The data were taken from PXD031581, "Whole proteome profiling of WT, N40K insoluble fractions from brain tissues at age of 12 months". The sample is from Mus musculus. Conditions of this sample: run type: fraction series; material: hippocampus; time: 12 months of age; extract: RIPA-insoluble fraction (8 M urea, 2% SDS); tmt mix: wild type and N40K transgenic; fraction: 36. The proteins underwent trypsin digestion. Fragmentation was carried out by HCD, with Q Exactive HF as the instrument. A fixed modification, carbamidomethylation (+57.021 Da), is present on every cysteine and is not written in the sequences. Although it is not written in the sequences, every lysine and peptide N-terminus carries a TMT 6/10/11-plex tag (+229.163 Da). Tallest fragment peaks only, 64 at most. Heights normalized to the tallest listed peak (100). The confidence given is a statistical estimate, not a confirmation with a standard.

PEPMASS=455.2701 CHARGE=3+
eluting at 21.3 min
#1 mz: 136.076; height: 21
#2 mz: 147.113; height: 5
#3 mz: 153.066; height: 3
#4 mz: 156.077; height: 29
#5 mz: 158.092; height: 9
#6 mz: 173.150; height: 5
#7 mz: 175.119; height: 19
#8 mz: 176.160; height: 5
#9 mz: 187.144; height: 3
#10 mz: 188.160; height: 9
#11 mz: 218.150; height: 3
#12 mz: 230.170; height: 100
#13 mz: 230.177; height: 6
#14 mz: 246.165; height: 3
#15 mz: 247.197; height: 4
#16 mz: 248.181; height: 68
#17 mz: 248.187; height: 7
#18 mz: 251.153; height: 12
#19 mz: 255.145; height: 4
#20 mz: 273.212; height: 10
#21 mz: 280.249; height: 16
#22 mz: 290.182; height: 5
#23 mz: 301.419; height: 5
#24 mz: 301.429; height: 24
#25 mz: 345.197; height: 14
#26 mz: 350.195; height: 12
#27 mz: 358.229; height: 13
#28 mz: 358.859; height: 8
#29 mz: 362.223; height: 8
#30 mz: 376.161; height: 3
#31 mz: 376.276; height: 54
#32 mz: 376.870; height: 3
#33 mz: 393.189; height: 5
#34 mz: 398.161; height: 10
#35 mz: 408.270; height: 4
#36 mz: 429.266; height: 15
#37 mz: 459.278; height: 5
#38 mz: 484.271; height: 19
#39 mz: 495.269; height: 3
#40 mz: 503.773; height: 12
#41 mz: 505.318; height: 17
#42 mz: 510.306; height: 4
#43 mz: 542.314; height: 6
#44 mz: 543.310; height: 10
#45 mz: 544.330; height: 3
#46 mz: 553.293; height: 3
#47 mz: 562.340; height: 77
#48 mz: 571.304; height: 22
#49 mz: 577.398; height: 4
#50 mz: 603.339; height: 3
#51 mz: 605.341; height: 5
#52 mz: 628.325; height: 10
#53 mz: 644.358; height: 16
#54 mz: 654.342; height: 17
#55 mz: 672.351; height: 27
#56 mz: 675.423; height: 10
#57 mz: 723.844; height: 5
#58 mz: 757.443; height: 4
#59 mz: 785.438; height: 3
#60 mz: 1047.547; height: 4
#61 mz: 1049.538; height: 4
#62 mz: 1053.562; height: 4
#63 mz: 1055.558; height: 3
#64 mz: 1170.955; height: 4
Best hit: DRSTLGEK
Assignment confidence: 0.99
Molecular formula: C52[13C]8H104N14[15N]2O19
Calculated monoisotopic mass: 1362.7873 Da
Bond coverage: 6 of 7
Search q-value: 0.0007
Observed mass: 1362.788 Da
Order taken from the database: S3-T4
Matched peaks: intact tag (230.170), y3 (562.340), y1 (376.276), b4-17 (672.351), b3-17 (571.304), b2-17 (484.271), y2 (505.318), b1 (345.197), b2^2 (251.153), y4 (675.423), y7^2 (510.306), y3-18 (544.330), b5-17 (785.438)